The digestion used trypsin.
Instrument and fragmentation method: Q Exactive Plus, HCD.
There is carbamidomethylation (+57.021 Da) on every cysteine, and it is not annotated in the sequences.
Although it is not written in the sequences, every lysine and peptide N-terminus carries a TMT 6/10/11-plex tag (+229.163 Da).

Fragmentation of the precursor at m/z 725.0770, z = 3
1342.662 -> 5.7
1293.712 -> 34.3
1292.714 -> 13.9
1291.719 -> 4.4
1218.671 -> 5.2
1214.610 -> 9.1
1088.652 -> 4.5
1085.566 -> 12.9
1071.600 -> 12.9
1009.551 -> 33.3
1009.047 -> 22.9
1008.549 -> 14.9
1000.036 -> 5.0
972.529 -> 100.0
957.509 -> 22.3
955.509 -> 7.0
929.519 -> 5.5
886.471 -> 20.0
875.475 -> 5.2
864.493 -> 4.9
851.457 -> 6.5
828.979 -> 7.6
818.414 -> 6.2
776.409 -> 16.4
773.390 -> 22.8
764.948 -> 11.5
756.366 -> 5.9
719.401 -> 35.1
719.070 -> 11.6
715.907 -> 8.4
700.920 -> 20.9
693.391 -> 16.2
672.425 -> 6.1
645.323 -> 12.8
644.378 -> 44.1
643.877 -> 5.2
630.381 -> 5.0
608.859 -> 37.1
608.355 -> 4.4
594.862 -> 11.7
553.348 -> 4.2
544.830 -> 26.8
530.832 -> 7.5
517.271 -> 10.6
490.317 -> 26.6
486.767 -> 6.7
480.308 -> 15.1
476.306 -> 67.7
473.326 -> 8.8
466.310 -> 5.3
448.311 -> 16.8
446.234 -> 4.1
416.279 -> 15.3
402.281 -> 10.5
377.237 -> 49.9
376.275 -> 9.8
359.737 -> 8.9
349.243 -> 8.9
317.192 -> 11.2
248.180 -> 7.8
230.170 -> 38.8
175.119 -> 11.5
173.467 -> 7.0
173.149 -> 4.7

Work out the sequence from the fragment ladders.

The precursor's neutral mass is 2172.209 Da, given m/z 725.0770 and charge 3+.

y ions in order from the C-terminus, measured from water plus a proton (19.018):
y1 175.119: +156.101 = R
y3 317.192: +142.073 = maybe A + A
y4 446.234: +129.042 = E
y5 517.271: +71.037 = A
y6 645.323: +128.052 = Q
y7 773.390: +128.067 = Q
y8 886.471: +113.081 = L/I
y9 957.509: +71.038 = A
y10 1085.566: +128.057 = Q
y11 1214.610: +129.044 = E
y12 1342.662: +128.052 = Q
Last y ion to MH+: 830.55 = residues left unassigned

These steps get as far as <830.55>QEQALQQAE<142.073>R, leaving the gaps open. I and L are not distinguished.

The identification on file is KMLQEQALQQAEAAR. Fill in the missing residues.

The gap of 830.55 is [TMT6plex]-K[TMT6plex]ML, calculated 830.545.
The gap of 142.073 is AA, calculated 142.074.
Peptide mass: 2172.209 Da (calculated).

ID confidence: confident
Fragment annotation: 175.119 [y1], 317.192 [y3], 446.234 [y4], 517.271 [y5], 645.323 [y6], 773.390 [y7], 886.471 [y8], 957.509 [y9], 1085.566 [y10], 1214.610 [y11], 1342.662 [y12], 359.737 [b2²⁺], 416.279 [b3²⁺], 480.308 [b4²⁺], 1088.652 [b5], 544.830 [b5²⁺], 608.859 [b6²⁺], 644.378 [b7²⁺], 700.920 [b8²⁺], 764.948 [b9²⁺], 828.979 [b10²⁺], 864.493 [b11²⁺], 756.366 [y7-NH3], 719.070 [prec-H2O³⁺], 719.401 [prec-NH3³⁺], 230.170 [tag ion]
Likely interfering peptide: FVPVGNDNK, 2+, precursor 724.42. Ions: 376.275 [y1], 476.306 [b2], 490.317 [y2], 672.425 [b4], 776.409 [y5], 875.475 [y6], 972.529 [y7], 1071.600 [y8]